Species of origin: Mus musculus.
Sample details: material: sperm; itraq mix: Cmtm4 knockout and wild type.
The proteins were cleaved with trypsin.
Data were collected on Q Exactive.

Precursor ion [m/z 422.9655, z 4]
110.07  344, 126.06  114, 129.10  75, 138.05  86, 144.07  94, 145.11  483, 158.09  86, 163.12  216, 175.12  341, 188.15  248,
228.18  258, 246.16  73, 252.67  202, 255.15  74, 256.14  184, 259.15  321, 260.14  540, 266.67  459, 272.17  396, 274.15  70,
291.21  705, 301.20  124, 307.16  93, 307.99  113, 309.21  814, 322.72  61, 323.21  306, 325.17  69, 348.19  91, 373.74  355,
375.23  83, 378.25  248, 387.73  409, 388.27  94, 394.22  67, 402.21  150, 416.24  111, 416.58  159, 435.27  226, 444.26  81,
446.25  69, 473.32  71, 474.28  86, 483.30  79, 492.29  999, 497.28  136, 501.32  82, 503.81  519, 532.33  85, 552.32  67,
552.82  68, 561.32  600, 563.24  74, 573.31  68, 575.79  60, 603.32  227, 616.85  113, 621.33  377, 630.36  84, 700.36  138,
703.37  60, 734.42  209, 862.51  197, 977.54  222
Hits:
#1 [iTRAQ4plex]-EAGHGSDK[iTRAQ4plex]EDISR 90%
PTMs: an iTRAQ 4-plex tag on the N-terminus and an iTRAQ 4-plex tag on K8
Mass error: -2.4 ppm
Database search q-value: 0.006
Organism: Mus musculus
Fragment annotation: imm(H) = 110.07 | whole tag = 145.11 | y1-NH3 = 158.09 | y1 = 175.12 | a1 = 246.16 | b1 = 274.15 | y3 = 375.23 | b3 = 402.21 | y6 2+ = 446.25 | y9 2+ = 575.79